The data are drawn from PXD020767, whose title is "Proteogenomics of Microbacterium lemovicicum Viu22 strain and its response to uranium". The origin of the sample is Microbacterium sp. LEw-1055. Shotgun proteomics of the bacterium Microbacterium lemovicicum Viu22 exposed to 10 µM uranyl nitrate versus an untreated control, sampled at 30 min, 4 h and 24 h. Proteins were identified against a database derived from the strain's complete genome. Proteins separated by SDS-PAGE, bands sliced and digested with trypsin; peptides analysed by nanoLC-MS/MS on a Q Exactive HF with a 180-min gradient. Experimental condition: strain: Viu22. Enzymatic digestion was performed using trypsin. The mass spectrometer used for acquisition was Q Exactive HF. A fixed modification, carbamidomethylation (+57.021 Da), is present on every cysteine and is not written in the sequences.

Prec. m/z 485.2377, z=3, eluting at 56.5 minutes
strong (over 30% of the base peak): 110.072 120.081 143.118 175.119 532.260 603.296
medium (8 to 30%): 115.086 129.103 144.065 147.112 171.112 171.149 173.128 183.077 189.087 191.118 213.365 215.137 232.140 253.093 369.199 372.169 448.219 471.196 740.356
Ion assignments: 110.072 = imm H; 120.081 = imm F; 143.118 = internal AV-CO; 171.112 = internal AV; 175.119 = y1; 183.077 = b2; 232.140 = y2; 253.093 = internal DH; 369.199 = y3; 471.196 = internal AFDH; 532.260 = y4; 603.296 = y5; 740.356 = y6
Suggested sequence: (pyro)-QAVVAFDHAYHGR 0.99
Elemental formula: C66H92N20O18
Theoretical neutral mass: 1452.6898 Da
Precursor mass error: +1.0 ppm
Explained intensity: 72%
Cleavages seen: 7 of 12
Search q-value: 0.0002